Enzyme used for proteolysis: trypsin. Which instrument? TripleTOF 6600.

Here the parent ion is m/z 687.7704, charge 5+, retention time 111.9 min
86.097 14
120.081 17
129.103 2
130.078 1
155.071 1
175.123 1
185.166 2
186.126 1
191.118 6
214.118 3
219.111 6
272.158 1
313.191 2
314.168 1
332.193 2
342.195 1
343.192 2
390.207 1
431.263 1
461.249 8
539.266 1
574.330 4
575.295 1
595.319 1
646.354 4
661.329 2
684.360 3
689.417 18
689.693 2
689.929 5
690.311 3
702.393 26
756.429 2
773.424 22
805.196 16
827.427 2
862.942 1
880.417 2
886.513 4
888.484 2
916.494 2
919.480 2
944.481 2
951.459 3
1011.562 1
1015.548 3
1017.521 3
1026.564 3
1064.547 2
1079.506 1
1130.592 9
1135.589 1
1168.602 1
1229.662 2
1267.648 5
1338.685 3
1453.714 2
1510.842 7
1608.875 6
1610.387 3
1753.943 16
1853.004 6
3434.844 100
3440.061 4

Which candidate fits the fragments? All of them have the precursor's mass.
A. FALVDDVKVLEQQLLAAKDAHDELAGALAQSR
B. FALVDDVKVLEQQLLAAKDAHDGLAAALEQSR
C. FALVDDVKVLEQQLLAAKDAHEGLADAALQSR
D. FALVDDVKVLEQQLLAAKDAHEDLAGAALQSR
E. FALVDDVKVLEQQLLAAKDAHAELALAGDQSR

FALVDDVKVLEQQLLAAKDAHDELAGALAQSR, candidate A. The b and y ion matches total 19 for A, 14 for B, 14 for C, 17 for D and 13 for E.

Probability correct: 0.99
Fragment assignments:
mz,ion
390.207,y3
461.249,y4
574.330,y5
702.393,y7
773.424,y8
886.513,y9
1015.548,y10
1130.592,y11
1267.648,y12
1338.685,y13
1453.714,y14
575.295,y17^3+
1608.875,y30^2+
219.111,b2
332.193,b3
431.263,b4
661.329,b6
888.484,b8
1229.662,b11
191.118,a2
684.360,precursor-NH3^5+
3434.844,precursor
86.097,immonium L/I
120.081,immonium F